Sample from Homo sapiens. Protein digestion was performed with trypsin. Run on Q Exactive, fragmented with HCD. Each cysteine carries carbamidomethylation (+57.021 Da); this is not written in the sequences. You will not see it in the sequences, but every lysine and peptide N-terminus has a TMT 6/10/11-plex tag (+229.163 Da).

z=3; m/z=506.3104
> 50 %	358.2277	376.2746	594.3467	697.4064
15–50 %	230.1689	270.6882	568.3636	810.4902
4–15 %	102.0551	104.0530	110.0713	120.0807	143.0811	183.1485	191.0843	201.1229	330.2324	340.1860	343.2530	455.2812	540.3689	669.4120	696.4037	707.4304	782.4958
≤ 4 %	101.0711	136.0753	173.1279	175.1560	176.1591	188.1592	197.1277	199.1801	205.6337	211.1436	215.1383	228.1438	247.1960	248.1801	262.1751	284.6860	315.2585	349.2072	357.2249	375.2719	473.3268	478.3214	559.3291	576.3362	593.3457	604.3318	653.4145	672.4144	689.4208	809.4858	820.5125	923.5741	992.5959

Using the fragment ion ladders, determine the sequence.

For precursor m/z 506.3104 and charge 3+: neutral mass 1515.909 Da.

The y series goes from the C-terminus, and its starting value is water plus a proton (19.018):
y1 376.2746: +357.2568 = K(+229.16)
y3 594.3467: +218.0721 = perhaps A + M(+15.99), or M + S (order unknown)
y4 707.4304: +113.0837 = L/I
y5 820.5125: +113.0821 = L/I
The whole peptide (MH+) lies 696.40 above the last y ion, matching a gap, left open

Reading from the N-terminal end, the b series starts at a proton (1.007):
b1 358.2277: +357.2204 = Q with the terminal +229.16
b2 455.2812: +97.0535 = P
b3 568.3636: +113.0824 = L/I
b4 697.4064: +129.0428 = E
b5 810.4902: +113.0838 = L/I
b6 923.5741: +113.0839 = L/I
What remains between the final b ion and the whole peptide (MH+, less water)? 575.33 = a gap, left open

What the steps support is QPLELL(218.0721 Da)K; they leave the rest open. Read L as L or I.

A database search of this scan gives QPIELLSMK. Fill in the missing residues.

218.0721: SM, 218.073 by calculation
Whole peptide: calculated 1515.910 Da, measured 1515.909.

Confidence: 0.99
Explained peaks:
376.27,y1
594.35,y3
707.43,y4
820.51,y5
358.23,b1
455.28,b2
568.36,b3
697.41,b4
810.49,b5
923.57,b6
576.34,y3-18
689.42,y4-18
992.60,b7-18
330.23,a1
540.37,a3
669.41,a4
782.50,a5
173.13,internal-LS-28
183.15,internal-PI-28
201.12,internal-LS
211.14,internal-PI
340.19,internal-PIE
101.07,imm(Q)
102.06,imm(E)
104.05,imm(M)
230.17,tag ion